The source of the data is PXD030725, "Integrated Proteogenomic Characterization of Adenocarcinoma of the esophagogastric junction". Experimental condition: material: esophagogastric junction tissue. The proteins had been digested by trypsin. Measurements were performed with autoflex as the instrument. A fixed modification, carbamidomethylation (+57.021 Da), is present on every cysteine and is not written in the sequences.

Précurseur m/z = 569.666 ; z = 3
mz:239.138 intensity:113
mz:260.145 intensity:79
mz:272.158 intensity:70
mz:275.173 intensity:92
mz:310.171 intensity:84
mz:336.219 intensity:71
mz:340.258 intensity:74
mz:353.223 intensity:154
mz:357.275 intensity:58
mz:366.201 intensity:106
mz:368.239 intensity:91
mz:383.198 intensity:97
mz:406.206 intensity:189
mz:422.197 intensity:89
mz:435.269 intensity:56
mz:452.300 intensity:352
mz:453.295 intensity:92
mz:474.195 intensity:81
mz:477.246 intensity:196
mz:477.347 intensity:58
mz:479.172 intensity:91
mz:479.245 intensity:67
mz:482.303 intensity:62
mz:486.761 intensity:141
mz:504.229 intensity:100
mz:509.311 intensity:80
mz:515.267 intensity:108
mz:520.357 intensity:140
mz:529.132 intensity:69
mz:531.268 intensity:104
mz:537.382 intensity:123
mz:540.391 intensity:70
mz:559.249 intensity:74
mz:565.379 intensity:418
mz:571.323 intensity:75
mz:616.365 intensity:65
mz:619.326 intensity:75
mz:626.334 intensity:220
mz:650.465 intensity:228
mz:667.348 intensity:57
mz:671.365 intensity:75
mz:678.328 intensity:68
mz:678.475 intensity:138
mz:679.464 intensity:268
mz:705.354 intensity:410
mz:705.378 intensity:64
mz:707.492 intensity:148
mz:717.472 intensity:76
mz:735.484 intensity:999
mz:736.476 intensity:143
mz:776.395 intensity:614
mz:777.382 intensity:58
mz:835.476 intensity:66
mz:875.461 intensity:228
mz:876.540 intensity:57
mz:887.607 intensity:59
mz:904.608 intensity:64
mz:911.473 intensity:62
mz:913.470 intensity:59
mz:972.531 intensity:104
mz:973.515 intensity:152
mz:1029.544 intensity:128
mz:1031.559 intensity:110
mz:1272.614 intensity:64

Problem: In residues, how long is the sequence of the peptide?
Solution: 16 residues in total.

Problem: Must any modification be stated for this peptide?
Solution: The answer is no.

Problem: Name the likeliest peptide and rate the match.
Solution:
#1 RPVVILGPVADIAMQK, probability 0.99

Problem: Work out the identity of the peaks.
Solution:
| m/z | ion |
|---|---|
| 275.173 | y2 |
| 353.223 | b3 |
| 406.206 | y3 |
| 435.269 | b4-17 |
| 452.300 | b4 |
| 477.246 | y4 |
| 486.761 | y9(2+) |
| 515.267 | y10(2+) |
| 537.382 | a5 |
| 565.379 | b5 |
| 650.465 | a6 |
| 678.475 | b6 |
| 705.354 | y6 |
| 707.492 | a7 |
| 717.472 | b7-18 |
| 735.484 | b7 |
| 776.395 | y7 |
| 875.461 | y8 |
| 972.531 | y9 |
| 1029.544 | y10 |